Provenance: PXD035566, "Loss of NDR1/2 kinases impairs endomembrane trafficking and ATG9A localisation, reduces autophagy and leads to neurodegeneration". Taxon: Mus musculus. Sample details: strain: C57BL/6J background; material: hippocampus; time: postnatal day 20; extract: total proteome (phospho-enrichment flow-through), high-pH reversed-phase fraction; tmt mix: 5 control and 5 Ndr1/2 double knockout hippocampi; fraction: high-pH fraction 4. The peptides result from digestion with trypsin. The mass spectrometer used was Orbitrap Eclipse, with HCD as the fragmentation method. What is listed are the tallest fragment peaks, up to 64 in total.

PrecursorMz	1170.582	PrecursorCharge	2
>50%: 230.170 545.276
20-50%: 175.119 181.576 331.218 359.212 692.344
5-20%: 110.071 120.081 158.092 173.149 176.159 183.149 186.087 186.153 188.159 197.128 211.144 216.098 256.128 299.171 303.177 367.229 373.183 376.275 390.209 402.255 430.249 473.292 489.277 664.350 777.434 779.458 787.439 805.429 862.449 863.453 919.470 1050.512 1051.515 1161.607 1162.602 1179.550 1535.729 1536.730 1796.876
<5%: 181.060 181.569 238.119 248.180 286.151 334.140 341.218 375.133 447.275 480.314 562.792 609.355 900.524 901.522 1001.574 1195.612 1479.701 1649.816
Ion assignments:
y1	175.12
y2	303.18
y3	390.21
y4	489.28
y7	787.44
y8	900.52
y9	1001.57
y10	1161.61
y14	1535.73
b1	359.21
b2	430.25
b3	545.28
b4	692.34
b5	805.43
b6	862.45
b7	919.47
b8	1050.51
b9	1179.55
y1-NH3	158.09
y2-NH3	286.15
y3-NH3	373.18
a1	331.22
a2	402.26
a4	664.35
a5	777.43
int. GQ	186.09
int. SQ	216.10
int. LGQ	299.17
int. ADF	334.14
int. QIV	341.22
int. GGME	375.13
imm(F)	120.08
whole tag	230.17
y8 iso1	901.52
y10 iso1	1162.60
y14 iso1	1536.73
Match: [TMT6plex]-EADFLGGMEC[Carbamidomethyl]TLGQIVSQR, 0.99
Elemental formula: C96[13C]4H163N26[15N]O33S2; Monoisotopic mass: 2339.1453 Da; Share of listed intensity explained: 71%; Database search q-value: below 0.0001; Precursor neutral mass: 2339.149 Da; Order not fixed by the main ion series: G13-I15